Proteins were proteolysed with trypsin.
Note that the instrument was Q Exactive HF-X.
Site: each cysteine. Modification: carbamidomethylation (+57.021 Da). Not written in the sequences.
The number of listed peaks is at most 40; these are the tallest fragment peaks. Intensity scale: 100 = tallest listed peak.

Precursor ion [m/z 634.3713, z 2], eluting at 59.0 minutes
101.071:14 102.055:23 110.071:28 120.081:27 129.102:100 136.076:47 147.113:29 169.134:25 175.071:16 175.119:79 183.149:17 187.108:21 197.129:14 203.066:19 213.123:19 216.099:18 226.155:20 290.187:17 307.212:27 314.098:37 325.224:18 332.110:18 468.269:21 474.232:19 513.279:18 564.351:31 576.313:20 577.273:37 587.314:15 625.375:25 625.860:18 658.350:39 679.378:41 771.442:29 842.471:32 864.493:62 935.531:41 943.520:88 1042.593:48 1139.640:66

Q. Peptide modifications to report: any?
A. No, none.

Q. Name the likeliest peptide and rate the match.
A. KPVTALALSPDR (confident, 99%)

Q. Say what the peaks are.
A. 175.119 (y1 +R), 474.232 (y4 +SPD), 587.314 (y5 +L), 658.350 (y6 +A), 771.442 (y7 +L), 842.471 (y8 +A), 943.520 (y9 +T), 1042.593 (y10 +V), 1139.640 (y11 +P), 226.155 (b2 +KP), 325.224 (b3 +V), 513.279 (y10-NH3²⁺), 307.212 (b3-H2O), 625.860 (prec-NH3²⁺), 169.134 (internal-PV-CO), 197.129 (internal-PV)

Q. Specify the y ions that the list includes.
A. y1, y4, y5, y6, y7, y8, y9, y10 and y11.

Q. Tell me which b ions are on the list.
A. b2 and b3.